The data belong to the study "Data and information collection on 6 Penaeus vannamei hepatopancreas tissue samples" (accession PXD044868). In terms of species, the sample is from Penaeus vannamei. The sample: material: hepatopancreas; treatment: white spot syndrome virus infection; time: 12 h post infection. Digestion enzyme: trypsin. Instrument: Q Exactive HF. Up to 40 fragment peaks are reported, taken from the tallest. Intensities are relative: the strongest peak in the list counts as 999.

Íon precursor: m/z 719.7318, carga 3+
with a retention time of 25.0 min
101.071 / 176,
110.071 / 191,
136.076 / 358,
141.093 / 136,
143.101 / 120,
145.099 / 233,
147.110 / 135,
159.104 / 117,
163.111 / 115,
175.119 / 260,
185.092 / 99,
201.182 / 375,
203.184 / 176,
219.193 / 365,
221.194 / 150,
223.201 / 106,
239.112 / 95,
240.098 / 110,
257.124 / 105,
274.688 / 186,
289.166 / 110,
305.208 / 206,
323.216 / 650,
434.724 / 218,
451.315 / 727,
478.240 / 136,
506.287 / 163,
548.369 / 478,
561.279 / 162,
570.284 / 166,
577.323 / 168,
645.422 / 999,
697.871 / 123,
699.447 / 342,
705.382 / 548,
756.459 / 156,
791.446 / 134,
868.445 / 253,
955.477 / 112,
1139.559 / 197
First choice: (itraq8)-SNAQYSTTVQQPPK(itraq8) (confidence 0.99)
Explained intensity: 55%
Bonds covered: 8 of 13
Taxon: Penaeus vannamei
Observed mass: 2156.174 Da
Peak annotations: 101.071 is imm Q, 136.076 is imm Y, 257.124 is internal QQ, 274.688 is y2(2+), 323.216 is y3(2+), 451.315 is y1, 506.287 is b2, 548.369 is y2, 577.323 is b3, 645.422 is y3, 705.382 is b4, 756.459 is y4-NH3, 868.445 is b5, 955.477 is b6, 1139.559 is b8-H2O